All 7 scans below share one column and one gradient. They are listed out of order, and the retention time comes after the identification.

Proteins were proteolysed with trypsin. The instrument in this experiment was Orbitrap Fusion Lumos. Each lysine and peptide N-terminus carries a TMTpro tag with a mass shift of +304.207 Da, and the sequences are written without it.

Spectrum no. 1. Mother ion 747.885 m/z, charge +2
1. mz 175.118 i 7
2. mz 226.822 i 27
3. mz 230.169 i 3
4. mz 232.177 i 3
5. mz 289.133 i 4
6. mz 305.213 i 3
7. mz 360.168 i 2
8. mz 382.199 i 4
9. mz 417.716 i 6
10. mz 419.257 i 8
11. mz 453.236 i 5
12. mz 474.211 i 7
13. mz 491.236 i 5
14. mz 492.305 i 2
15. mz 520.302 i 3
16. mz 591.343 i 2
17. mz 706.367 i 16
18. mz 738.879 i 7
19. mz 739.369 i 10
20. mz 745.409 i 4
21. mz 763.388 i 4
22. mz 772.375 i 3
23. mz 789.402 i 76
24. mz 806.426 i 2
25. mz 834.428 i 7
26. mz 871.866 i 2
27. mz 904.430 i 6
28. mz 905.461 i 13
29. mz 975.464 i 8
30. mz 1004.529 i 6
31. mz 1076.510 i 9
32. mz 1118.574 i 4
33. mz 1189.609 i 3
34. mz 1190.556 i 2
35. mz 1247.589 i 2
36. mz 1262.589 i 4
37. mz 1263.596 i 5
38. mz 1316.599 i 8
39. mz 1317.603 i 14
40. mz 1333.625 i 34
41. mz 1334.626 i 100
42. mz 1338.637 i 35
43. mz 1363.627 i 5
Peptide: NTADGAAVNAMR
Certainty: high, 99%
Ion assignments:
175.118  y1
289.133  y2-NH3
305.213  tag ion
360.168  y3-NH3
419.257  b1
474.211  y4-NH3
491.236  y4
492.305  a2
520.302  b2
591.343  b3
706.367  b4
738.879  p-H2O++
739.369  p-NH3++
763.388  b5
772.375  y8-NH3
789.402  y8
806.426  a6
834.428  b6
904.430  y9
905.461  b7
975.464  y10
1004.529  b8
1076.510  y11
1118.574  b9
1189.609  b10
tR = 40.5 min

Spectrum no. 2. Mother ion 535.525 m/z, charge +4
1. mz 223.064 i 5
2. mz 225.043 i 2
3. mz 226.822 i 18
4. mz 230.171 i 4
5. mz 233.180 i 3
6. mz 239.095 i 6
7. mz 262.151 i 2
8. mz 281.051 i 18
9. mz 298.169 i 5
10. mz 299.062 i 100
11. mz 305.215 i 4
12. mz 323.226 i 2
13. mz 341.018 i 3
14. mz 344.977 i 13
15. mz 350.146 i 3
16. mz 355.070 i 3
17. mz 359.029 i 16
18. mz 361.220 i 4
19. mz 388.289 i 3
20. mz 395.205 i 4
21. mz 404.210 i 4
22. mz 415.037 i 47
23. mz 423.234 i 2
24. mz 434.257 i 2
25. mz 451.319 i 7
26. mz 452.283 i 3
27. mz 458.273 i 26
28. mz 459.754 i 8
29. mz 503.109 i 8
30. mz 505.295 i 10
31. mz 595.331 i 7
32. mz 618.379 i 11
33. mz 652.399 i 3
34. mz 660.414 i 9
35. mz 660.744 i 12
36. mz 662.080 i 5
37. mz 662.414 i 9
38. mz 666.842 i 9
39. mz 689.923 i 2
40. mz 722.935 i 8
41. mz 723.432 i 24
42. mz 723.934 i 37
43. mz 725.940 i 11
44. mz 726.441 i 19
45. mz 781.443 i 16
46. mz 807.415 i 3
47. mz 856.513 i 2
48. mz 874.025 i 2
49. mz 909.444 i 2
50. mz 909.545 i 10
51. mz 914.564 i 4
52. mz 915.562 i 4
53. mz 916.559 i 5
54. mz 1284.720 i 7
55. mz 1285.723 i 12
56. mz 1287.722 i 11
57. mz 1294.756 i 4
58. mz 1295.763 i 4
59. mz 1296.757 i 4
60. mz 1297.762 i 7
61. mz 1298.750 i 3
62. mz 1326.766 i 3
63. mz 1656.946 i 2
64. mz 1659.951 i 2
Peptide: EAIYHIEGDPDHPVSR
Certainty: high, 99%
Ion assignments:
262.151  y2
298.169  y5++
305.215  tag ion
361.220  y3
395.205  y7-H2O++
404.210  y7++
434.257  b1
458.273  y4
459.754  b5++
505.295  b2
595.331  y5
618.379  b3
666.842  b9++
781.443  b4
807.415  y7
tR = 48.6 min

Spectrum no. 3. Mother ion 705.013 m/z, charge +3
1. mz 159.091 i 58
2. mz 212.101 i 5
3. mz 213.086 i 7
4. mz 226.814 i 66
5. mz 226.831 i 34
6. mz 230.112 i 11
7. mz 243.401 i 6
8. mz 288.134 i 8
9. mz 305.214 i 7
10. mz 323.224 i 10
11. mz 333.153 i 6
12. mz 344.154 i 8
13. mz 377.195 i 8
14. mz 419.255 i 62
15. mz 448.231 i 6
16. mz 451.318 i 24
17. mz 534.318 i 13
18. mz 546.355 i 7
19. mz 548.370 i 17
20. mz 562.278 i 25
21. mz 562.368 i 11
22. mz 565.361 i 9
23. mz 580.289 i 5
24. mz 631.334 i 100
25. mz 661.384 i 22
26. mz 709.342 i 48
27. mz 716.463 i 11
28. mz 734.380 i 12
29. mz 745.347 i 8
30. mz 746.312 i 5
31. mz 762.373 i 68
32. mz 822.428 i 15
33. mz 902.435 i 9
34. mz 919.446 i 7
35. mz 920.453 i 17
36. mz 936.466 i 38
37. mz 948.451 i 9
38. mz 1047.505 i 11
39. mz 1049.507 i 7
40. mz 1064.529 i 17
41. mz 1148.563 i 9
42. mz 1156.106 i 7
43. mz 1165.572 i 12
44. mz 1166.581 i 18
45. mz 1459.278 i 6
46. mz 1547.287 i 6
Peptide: NPDMWTQNLFNAMAR
Certainty: high, 99%
Ion assignments:
159.091  imm. W
212.101  internal TQ-H2O
213.086  internal PD
230.112  internal TQ
288.134  internal WT
305.214  tag ion
333.153  internal FNA
344.154  internal TQN
377.195  y3
419.255  b1
448.231  y4
562.278  y5
631.334  b3
709.342  y6
734.380  a4
745.347  b4-NH3
762.373  b4
822.428  y7
919.446  y8-NH3
920.453  a5
936.466  y8
948.451  b5
1047.505  y9-NH3
1049.507  b6
1064.529  y9
1165.572  y10
tR = 88.0 min

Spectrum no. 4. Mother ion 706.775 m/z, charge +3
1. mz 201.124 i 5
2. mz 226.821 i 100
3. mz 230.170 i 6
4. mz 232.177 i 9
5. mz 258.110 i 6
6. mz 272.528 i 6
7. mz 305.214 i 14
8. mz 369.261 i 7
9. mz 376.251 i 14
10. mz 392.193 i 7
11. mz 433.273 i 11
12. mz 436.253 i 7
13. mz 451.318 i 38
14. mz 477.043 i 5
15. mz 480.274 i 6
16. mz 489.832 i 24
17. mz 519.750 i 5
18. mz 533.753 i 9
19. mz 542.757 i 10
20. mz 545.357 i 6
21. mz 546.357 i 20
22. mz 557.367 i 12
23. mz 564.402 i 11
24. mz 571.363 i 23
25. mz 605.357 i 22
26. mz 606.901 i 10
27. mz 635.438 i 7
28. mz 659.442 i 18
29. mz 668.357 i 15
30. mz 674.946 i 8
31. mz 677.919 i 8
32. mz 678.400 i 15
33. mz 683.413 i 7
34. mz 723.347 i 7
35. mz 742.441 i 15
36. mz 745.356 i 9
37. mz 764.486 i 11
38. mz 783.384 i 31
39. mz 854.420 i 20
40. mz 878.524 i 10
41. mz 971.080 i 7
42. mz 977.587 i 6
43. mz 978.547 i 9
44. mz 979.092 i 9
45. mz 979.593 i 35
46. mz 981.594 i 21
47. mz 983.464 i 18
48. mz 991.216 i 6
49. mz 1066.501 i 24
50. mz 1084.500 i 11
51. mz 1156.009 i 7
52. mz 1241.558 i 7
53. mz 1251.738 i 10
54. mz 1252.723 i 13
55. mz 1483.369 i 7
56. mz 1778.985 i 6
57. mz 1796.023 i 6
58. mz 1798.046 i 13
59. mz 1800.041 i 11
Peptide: KLQYVNEALK
Certainty: high, 99%
Ion assignments:
305.214  tag ion
369.261  b1++
451.318  y1
489.832  b3++
564.402  y2
571.363  b4++
635.438  y3
677.919  b6++
742.441  b7++
764.486  y4
878.524  y5
977.587  y6
tR = 66.5 min

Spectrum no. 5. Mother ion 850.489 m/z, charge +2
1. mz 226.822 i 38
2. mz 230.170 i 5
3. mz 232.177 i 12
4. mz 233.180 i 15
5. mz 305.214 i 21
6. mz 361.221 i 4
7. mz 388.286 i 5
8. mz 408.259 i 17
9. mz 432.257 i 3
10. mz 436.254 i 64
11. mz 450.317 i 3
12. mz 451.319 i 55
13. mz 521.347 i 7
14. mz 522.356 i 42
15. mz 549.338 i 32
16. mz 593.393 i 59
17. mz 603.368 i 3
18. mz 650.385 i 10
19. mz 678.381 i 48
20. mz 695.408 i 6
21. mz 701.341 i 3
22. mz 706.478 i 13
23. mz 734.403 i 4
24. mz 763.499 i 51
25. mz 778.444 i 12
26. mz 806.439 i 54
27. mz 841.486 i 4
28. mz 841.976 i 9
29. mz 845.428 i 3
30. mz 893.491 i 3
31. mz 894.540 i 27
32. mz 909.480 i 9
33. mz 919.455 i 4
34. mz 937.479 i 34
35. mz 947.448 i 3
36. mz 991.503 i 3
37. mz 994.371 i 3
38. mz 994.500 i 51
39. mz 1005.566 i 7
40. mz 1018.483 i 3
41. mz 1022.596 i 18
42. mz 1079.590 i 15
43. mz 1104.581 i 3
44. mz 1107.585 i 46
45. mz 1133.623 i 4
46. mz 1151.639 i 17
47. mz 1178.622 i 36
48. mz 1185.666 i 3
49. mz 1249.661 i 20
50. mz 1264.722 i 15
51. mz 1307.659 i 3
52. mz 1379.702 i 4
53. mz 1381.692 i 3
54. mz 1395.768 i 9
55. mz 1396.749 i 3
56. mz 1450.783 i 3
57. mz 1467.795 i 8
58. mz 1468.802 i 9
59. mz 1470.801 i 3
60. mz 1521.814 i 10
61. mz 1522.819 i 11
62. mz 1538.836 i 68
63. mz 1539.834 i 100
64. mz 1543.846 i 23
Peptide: MLEQMGIAAK
Certainty: high, 99%
Ion assignments:
305.214  tag ion
408.259  a1
436.254  b1
451.319  y1
521.347  a2
522.356  y2
549.338  b2
593.393  y3
650.385  a3
678.381  b3
706.478  y4
763.499  y5
778.444  a4
806.439  b4
841.486  p-H2O++
841.976  p-NH3++
894.540  y6
909.480  a5
937.479  b5
994.500  b6
1005.566  y7-NH3
1022.596  y7
1079.590  a7
1107.585  b7
1133.623  y8-H2O
1151.639  y8
1178.622  b8
1249.661  b9
1264.722  y9
tR = 75.5 min

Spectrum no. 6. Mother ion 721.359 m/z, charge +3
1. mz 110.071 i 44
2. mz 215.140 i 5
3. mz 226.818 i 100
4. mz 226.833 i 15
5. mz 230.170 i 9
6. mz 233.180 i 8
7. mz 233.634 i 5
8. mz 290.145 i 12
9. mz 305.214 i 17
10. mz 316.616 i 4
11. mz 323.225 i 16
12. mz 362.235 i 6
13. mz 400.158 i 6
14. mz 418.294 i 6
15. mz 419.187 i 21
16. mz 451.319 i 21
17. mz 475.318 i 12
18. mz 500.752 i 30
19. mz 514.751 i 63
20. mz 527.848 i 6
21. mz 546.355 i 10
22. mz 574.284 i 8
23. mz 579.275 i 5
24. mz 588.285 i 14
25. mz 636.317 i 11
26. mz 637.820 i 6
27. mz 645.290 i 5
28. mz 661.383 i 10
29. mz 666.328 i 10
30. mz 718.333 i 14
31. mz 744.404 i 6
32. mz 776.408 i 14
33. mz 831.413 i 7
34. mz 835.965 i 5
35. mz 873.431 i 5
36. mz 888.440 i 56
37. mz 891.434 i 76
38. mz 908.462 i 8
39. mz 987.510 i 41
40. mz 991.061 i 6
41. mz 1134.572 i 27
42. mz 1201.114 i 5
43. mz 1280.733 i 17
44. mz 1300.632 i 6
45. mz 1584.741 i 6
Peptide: GLADDDHFVGLAIDEDR
Certainty: high, 99%
Ion assignments:
110.071  imm. H
290.145  y2
305.214  tag ion
362.235  b1
400.158  internal DHF
419.187  y3
475.318  b2
514.751  b7++
546.355  b3
579.275  b8-H2O++
588.285  b8++
636.317  y11++
637.820  b9++
661.383  b4
666.328  b10++
718.333  y6
776.408  b5
831.413  y7
873.431  b6-H2O
888.440  y8
891.434  b6
987.510  y9
1134.572  y10
tR = 71.3 min

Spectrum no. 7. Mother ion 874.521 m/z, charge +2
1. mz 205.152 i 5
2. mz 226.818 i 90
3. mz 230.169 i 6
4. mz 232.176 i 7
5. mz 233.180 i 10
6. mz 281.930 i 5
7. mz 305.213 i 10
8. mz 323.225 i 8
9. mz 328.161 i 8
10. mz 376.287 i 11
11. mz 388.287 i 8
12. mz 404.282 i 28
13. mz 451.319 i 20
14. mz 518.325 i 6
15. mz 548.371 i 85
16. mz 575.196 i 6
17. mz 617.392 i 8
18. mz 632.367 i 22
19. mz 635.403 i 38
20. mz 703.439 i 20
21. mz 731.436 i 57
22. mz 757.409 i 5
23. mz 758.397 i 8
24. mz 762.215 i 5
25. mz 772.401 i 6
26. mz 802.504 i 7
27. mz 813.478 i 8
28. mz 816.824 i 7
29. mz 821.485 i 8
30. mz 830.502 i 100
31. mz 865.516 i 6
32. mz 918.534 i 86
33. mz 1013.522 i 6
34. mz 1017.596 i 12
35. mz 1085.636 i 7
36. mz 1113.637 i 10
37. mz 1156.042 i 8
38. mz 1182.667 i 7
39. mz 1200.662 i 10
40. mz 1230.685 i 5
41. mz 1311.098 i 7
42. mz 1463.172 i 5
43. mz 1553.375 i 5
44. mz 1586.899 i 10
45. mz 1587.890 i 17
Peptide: VNGGVVPWSPK
Certainty: high, 99%
Ion assignments:
305.213  tag ion
328.161  internal NGGV
376.287  a1
404.282  b1
451.319  y1
518.325  b2
548.371  y2
617.392  y3-H2O
632.367  b4
635.403  y3
703.439  a5
731.436  b5
802.504  a6
813.478  b6-NH3
821.485  y4
830.502  b6
865.516  p-H2O++
918.534  y5
1017.596  y6
1085.636  a8
1113.637  b8
1200.662  b9
tR = 71.1 min